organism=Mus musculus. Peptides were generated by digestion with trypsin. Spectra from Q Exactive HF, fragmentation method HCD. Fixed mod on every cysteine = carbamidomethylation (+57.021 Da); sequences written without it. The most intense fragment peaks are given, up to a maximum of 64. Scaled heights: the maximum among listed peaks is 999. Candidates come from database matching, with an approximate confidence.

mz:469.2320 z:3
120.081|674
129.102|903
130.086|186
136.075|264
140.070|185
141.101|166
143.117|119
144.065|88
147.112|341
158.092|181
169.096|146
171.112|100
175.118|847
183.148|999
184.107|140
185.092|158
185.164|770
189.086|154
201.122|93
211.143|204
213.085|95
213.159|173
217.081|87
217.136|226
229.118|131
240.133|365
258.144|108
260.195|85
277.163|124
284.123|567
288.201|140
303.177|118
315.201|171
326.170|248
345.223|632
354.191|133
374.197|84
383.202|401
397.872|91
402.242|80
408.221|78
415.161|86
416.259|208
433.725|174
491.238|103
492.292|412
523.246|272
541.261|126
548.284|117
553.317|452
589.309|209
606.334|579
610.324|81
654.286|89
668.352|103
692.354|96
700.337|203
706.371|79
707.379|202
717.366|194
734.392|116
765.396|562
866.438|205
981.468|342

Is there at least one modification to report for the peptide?
No reportable modification.

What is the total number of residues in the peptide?
12 residues long.

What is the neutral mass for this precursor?
A neutral mass of 1404.674 Da follows from (m/z − 1.00728) × 3.

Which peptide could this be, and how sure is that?
EKPADMQNFGLR (prob. 99%)

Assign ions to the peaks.
120.08,immonium F
158.09,y1-NH3+
169.10,b3-H2O++
175.12,y1+
240.13,b2-H2O+
258.14,b2+
284.12,int(PAD)
288.20,y2+
345.22,y3+
408.22,b4-H2O+
415.16,int(PADM)
492.29,y4+
523.25,b5-H2O+
541.26,b5+
589.31,y5-NH3+
606.33,y5+
654.29,b6-H2O+
717.37,y6-NH3+
734.39,y6+
Likely co-fragmented peptide: LVPIDTPDHLQR, 3+, precursor 468.59. Ions: b2+ 213.16, y2+ 303.18, y3+ 416.26, y4+ 553.32, y6+ 765.40, y8+ 981.47